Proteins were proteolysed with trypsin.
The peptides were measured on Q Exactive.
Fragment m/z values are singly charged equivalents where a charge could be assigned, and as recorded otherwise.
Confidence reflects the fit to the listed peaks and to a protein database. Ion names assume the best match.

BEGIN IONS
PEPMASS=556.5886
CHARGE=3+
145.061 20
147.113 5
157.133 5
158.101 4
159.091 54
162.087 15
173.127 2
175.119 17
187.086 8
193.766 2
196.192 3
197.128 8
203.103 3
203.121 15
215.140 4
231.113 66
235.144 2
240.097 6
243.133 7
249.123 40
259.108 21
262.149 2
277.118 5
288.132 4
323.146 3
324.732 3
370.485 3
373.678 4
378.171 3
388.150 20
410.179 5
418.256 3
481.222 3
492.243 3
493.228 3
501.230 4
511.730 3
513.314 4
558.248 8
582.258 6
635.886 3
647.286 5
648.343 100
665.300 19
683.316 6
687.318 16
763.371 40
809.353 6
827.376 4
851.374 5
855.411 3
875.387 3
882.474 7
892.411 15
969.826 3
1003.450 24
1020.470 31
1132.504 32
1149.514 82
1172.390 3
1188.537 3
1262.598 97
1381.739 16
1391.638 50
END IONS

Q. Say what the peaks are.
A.
  175.119 y1
  418.256 y3
  648.343 y5
  763.371 y6
  892.411 y7
  1020.470 y8
  1149.514 y9
  1262.598 y10
  1391.638 y11
  277.118 b2
  373.678 y6-NH3^2
  875.387 y7-NH3
  1003.450 y8-NH3
  687.318 y11-H2O^2
  259.108 b2-H2O
  388.150 b3-H2O
  501.230 b4-H2O
  249.123 a2
  215.140 int(EL-CO)
  243.133 int(EL)

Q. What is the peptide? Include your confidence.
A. EFELEQEN(deam)TESRR
Conf.: near certain
Lower-ranked matches: n/a